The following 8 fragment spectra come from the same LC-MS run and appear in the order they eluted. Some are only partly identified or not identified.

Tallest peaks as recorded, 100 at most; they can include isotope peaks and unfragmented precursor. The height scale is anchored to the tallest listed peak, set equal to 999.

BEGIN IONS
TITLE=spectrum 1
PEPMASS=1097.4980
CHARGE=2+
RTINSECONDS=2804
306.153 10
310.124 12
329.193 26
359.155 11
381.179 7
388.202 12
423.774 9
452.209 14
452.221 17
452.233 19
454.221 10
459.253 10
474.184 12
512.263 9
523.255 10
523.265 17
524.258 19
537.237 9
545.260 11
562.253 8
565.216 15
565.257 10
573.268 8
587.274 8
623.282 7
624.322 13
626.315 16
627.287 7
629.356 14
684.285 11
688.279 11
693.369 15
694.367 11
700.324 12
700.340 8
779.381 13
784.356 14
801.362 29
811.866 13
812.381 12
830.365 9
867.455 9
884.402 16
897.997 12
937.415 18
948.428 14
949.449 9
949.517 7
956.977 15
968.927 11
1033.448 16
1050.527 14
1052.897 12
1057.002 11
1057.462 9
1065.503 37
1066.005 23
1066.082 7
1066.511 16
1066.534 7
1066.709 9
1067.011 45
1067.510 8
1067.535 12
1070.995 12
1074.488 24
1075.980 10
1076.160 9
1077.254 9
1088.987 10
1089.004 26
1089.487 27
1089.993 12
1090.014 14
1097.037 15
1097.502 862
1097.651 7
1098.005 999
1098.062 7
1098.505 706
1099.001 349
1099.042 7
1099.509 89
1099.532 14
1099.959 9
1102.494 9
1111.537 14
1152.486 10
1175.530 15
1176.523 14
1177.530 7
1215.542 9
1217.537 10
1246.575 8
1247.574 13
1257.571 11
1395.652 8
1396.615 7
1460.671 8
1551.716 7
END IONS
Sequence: VTGEADVEFATHEDAVAAM[Oxidation]SK (prob. 80%) / VTGEADVEFATHEDAVAAM[Dioxidation]AK (prob. 10%)
Precursor neutral mass: 2192.981 Da
Assignments, taking the likeliest candidate: 359.16 int. TGEA, 381.18 y3, 452.22 y4, 459.25 y5-CH4SO, 523.26 y5, 693.37 y7, 694.37 y7 iso1, 801.36 b8, 937.42 y9, 948.43 b9, 968.93 y18^2, 1057.46 y10-NH3, 1065.50 p-CH4SO^2, 1066.01 p-CH4SO^2 iso1, 1066.51 p-CH4SO^2 iso2, 1074.49 y10, 1088.99 p-NH3^2, 1097.50 p^2, 1098.01 p^2 iso1, 1098.51 p^2 iso2, 1099.00 p^2 iso3, 1102.49 b11-H2O, 1111.54 y11-CH4SO, 1175.53 y11, 1176.52 y11 iso1, 1177.53 y11 iso2, 1246.58 y12, 1257.57 b12

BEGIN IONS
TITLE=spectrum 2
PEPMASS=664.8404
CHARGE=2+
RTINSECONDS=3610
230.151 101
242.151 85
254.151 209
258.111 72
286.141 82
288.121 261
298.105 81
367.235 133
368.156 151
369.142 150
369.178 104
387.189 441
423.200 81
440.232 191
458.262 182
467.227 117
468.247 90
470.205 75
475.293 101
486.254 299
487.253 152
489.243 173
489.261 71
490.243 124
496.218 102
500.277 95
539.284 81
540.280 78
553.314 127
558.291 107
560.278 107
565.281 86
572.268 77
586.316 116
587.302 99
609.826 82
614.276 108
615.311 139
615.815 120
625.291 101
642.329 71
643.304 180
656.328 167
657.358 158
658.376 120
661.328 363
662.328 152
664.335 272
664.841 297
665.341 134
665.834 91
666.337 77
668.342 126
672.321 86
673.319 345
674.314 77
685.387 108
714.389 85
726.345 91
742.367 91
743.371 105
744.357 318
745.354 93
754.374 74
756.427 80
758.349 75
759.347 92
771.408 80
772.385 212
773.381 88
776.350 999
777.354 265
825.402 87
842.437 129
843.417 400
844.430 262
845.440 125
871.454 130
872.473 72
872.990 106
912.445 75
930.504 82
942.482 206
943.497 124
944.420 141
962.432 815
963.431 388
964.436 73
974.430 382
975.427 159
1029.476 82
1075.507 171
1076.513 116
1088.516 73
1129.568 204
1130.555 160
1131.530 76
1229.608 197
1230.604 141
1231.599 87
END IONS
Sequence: no peptide assigned
Precursor neutral mass: 1327.666 Da

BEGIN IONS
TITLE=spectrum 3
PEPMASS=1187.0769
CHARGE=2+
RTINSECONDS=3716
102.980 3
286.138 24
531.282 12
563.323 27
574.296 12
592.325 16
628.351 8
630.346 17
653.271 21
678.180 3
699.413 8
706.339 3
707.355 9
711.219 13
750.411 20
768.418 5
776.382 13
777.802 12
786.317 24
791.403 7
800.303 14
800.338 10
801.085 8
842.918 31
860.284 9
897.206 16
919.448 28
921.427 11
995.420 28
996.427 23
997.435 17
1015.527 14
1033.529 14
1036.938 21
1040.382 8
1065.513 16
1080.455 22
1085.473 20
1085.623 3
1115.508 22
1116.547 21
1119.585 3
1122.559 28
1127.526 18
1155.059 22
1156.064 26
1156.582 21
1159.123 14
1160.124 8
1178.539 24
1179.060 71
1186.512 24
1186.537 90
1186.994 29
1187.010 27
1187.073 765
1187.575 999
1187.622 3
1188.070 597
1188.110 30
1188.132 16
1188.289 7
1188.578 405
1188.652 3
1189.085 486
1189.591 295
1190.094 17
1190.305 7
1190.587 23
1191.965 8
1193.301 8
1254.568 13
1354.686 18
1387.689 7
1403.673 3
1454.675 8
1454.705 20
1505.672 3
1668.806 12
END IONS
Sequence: KDLYAN[Deamidated]NVLSGGTTM[Oxidation]YPGIADR (prob. 60%)
Precursor neutral mass: 2372.139 Da
Assignments: 531.28 y5, 574.30 b5-NH3, 628.35 y6, 706.34 b6, 791.40 y7, 919.45 b8, 921.43 y8-NH3, 1015.53 b9-NH3, 1065.51 y20^2, 1119.59 b10, 1178.54 p-NH3^2, 1187.07 p^2, 1187.58 p^2 iso1, 1188.07 p^2 iso2, 1254.57 y12, 1454.71 y14

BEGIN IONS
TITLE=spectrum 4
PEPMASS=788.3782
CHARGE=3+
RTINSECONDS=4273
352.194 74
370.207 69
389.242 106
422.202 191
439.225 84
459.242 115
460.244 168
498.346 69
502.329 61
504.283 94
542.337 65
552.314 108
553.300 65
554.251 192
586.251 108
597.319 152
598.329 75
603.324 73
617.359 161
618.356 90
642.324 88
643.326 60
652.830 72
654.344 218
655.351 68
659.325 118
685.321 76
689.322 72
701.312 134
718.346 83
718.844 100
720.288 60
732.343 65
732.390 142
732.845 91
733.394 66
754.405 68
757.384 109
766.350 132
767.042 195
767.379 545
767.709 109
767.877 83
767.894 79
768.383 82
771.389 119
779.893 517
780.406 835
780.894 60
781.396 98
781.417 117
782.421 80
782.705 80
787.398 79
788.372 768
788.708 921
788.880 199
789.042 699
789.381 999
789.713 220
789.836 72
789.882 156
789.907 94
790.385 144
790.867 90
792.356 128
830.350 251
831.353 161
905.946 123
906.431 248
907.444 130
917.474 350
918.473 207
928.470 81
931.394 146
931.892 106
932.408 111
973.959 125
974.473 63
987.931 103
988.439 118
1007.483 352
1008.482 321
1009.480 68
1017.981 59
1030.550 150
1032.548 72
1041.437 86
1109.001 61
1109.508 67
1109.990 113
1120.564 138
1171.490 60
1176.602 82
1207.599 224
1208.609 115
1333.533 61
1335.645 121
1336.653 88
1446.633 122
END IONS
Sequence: VAMS[Formyl]HFEPNEYIHYDLLEK (prob. 40%) / [Formyl]-VAMSHFEPNEYIHYDLLEK (prob. 30%)
Precursor neutral mass: 2362.113 Da
Assignments, taking the likeliest candidate: 389.24 y3, 459.24 y7^2, 502.33 y4, 597.32 y9^2, 617.36 y5, 652.83 y10-H2O^2, 701.31 b6, 718.84 y11^2, 767.38 y12^2, 767.88 y12^2 iso1, 768.38 y12^2 iso2, 780.41 y6, 781.42 y6 iso1, 782.42 y6 iso2, 782.71 p-NH3^3, 788.37 p^3, 788.71 p^3 iso1, 789.04 p^3 iso2, 789.38 p^3 iso3, 792.36 b13^2, 830.35 b7, 831.35 b7 iso1, 917.47 y7, 918.47 y7 iso1, 931.39 b15^2, 931.89 b15^2 iso1, 973.96 y15^2, 987.93 b16^2, 988.44 b16^2 iso1, 1030.55 y8, 1041.44 b9, 1109.00 b18^2, 1109.51 b18^2 iso1, 1176.60 y9-NH3, 1333.53 b11, 1446.63 b12

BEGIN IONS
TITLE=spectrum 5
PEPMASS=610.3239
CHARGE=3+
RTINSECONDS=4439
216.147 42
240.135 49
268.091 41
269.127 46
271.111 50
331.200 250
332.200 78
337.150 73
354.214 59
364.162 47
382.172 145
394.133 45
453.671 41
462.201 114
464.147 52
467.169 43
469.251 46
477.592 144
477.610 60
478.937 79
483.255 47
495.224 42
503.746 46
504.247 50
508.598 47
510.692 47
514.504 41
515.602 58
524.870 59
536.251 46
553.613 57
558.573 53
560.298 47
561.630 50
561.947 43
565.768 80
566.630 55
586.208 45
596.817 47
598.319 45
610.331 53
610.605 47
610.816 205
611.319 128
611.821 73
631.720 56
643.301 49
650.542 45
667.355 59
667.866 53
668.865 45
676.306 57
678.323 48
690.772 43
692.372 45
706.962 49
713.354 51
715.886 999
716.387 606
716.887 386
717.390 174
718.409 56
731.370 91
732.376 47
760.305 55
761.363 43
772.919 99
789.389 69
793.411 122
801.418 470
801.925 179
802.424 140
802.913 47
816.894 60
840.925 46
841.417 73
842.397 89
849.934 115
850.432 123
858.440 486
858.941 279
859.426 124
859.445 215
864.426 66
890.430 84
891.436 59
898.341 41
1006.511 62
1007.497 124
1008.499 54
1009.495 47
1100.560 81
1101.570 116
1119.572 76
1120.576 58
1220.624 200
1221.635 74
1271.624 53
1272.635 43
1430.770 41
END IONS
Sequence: INGNPITIFQERDPSK (prob. 99%)
Theoretical neutral mass: 1827.9479 Da
Precursor neutral mass: 1827.950 Da
Residues the ladder does not order: E11-R12, P14-K16
Assignments: 269.13 int. GNP, 331.20 y3, 332.20 y3 iso1, 382.17 b4-NH3, 503.75 y8^2, 504.25 y8^2 iso1, 560.30 y9^2, 667.36 y11^2, 692.37 b12^2, 713.35 y6-H2O, 715.89 y12^2, 716.39 y12^2 iso1, 716.89 y12^2 iso2, 717.39 y12^2 iso3, 731.37 y6, 732.38 y6 iso1, 772.92 y13^2, 801.42 y14^2, 801.93 y14^2 iso1, 802.42 y14^2 iso2, 841.42 y7-H2O, 842.40 y7-NH3, 849.93 y15-NH3^2, 850.43 y15-NH3^2 iso1, 858.44 y15^2, 858.94 y15^2 iso1, 859.43 y7, 859.45 y15^2 iso2, 1006.51 y8, 1101.57 y9-H2O, 1119.57 y9, 1120.58 y9 iso1, 1220.62 y10, 1221.64 y10 iso1, 1430.77 y12

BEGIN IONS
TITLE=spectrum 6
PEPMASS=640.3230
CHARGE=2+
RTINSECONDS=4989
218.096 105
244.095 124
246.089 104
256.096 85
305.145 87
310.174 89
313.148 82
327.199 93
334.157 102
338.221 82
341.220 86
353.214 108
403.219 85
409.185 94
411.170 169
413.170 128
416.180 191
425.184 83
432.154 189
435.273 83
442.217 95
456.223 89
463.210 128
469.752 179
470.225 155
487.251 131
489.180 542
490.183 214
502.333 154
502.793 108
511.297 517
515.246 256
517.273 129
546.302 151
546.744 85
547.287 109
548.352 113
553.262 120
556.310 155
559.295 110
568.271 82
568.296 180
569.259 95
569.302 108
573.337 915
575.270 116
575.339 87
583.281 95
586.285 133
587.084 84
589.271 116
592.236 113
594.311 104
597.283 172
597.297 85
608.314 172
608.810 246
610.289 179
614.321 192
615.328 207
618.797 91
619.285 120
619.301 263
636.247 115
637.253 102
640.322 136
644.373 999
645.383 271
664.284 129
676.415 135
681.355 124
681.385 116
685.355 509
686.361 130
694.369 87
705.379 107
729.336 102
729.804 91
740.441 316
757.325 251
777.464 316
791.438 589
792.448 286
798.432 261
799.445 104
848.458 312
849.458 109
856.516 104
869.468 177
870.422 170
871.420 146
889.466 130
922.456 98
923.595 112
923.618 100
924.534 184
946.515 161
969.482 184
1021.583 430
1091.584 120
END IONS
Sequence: ATDQVVALAC[Propionamide]AF (prob. 80%)
Precursor neutral mass: 1278.631 Da
Assignments: 411.17 y3, 416.18 b4, 487.25 a5, 515.25 b5, 597.28 b6-NH3, 614.32 b6, 640.32 p^2, 685.36 b7, 686.36 b7 iso1, 798.43 b8, 869.47 b9

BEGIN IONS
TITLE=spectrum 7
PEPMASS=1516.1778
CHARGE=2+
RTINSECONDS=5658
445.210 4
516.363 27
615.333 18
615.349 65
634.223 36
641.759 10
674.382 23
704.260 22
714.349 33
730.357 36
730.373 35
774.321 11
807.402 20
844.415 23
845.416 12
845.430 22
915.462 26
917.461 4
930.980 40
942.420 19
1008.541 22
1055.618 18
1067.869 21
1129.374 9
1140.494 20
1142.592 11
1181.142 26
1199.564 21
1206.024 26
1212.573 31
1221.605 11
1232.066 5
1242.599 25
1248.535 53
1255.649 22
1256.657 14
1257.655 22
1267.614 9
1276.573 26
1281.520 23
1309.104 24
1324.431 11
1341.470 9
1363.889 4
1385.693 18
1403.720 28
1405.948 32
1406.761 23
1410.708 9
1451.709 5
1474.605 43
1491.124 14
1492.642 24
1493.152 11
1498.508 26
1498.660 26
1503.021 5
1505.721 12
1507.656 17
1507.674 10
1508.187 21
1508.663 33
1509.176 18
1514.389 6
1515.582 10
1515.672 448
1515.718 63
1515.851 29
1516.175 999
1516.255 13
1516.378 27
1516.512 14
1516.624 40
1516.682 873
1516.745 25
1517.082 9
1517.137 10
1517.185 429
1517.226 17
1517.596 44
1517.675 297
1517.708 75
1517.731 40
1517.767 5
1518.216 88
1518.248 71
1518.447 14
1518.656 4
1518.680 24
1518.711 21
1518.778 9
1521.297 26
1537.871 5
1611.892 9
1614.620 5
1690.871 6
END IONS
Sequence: SDFEEN[Deamidated]GSM[Oxidation]DNVC[Propionamide]LFLNLANDPTIER (prob. 50%) / SDFEENGSM[Oxidation]DNVC[Propionamide]LFLNLANDPTIER isolated at M+1 (prob. 5%)
Precursor neutral mass: 3030.341 Da
Assignments, taking the likeliest candidate: 615.35 y5, 730.37 y6, 844.42 y7, 845.42 y7 iso1, 845.43 y14^2, 915.46 y8, 1129.37 b10, 1142.59 y10, 1212.57 y21^2, 1255.65 y11, 1256.66 y11 iso1, 1385.69 y12-NH3, 1498.51 b13-H2O, 1507.66 p-NH3^2, 1516.18 p^2

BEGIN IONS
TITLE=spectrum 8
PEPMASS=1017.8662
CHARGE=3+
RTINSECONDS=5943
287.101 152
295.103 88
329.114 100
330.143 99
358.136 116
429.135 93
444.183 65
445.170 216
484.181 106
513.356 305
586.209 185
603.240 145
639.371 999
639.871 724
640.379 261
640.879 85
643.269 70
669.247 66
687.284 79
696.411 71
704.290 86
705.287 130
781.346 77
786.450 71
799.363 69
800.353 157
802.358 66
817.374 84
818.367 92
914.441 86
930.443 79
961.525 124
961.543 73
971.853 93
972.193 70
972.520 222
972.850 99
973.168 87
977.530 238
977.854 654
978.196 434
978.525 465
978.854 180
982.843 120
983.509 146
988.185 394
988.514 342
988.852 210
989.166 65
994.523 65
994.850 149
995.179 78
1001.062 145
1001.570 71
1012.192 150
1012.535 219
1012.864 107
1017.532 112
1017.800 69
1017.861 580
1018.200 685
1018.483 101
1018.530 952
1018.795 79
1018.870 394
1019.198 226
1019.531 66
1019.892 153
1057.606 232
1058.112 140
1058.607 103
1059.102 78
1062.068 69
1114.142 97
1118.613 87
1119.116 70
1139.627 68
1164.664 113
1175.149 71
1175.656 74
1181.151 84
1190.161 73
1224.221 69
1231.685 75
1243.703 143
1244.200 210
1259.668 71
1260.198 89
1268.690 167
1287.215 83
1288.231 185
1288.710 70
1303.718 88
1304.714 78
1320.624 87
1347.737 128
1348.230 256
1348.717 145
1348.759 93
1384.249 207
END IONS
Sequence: none found
Precursor neutral mass: 3050.577 Da

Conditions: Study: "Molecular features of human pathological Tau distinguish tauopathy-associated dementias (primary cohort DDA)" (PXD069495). Material from Homo sapiens was analysed. Recorded for this sample: material: cerebral cortex; clinical group: chronic traumatic encephalopathy; extract: sarkosyl-insoluble fraction. Enzyme: trypsin. Instrument: timsTOF Pro.